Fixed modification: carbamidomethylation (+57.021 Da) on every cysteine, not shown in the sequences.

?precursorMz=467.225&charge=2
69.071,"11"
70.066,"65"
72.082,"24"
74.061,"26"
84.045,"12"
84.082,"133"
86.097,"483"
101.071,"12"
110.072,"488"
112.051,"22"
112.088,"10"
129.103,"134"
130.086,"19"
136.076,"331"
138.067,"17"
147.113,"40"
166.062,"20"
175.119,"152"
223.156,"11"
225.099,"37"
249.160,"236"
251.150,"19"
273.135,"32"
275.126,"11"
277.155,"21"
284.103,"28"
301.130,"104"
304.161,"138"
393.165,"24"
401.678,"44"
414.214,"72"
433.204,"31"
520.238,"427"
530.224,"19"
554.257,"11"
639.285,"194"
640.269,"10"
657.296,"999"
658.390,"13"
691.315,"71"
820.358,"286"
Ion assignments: 175.119 -> y1, 304.161 -> y2, 433.204 -> y3, 520.238 -> y4, 657.296 -> y5, 820.358 -> y6, 277.155 -> b2, 414.214 -> b3, 639.285 -> y5-H2O, 640.269 -> y5-NH3, 401.678 -> y6-H2O++, 249.160 -> a2, 225.099 -> internal HS, 273.135 -> internal YH-CO, 301.130 -> internal YH, 84.045 -> immonium E-H2O, 86.097 -> immonium L/I, 110.072 -> immonium H, 112.088 -> immonium R-NH3, 136.076 -> immonium Y
Rank 1: IYHSEER (99%)
Formula: C40H60N12O14; Theoretical neutral mass: 932.4352 Da; Intensity explained: 85%; Bonds covered: 6 of 6; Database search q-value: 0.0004; Protein: Secretogranin-1 (Chgb, P16014); Position in protein: 152-158; Residues the ladder does not order: none

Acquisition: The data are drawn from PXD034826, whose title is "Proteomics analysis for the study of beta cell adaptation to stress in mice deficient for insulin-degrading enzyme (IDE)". Species: Mus musculus. Experimental condition: strain: NOD; material: pancreatic islets. Proteins were proteolysed with trypsin. MS instrument: timsTOF. The peak lists were processed by MaxQuant, which moves fragments of known charge to their 1+ m/z.